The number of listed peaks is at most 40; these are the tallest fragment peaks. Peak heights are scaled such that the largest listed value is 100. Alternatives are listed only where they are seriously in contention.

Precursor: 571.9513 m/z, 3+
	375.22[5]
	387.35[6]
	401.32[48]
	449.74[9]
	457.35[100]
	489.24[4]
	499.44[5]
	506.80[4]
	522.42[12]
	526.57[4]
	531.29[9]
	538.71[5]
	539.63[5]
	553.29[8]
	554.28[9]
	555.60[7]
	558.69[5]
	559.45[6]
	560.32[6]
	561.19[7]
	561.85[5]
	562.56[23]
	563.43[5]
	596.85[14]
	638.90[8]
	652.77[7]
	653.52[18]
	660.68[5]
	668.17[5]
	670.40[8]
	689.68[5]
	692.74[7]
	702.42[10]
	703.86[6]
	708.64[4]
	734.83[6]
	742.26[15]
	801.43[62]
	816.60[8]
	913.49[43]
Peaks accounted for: 457.35 y7^2 | 801.43 b7 | 401.32 b7^2 | 913.49 y7 | 653.52 y5 | 596.85 b10^2 | 522.42 y4 | 702.42 b6 or y11^2 | 449.74 b8^2 | 531.29 b9^2 | 816.60 y6 | 670.40 b11^2 | 553.29 y13^3 | 375.22 y3 | 506.80 y8^2
Best match: GRPLYDVPYMFEAR
Posterior probability: 0.99
Also possible: n/a
Modified residues: none
Chemical formula: C79H116N20O21S
Monoisotopic mass: 1712.8345 Da
Precursor error: -1.4 ppm
Share of listed intensity explained: 68%
Observed mass: 1712.832 Da

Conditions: Sample from Magallana gigas. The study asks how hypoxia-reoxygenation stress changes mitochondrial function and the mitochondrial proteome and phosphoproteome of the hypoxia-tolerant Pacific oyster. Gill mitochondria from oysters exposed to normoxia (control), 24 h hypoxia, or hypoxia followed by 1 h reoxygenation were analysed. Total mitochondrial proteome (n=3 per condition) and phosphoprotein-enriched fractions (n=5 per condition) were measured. The sample: material: gill mitochondria. Protease used: trypsin. Fragmentation | CID. Fragment masses are of low resolution, good to about 0.5 m/z.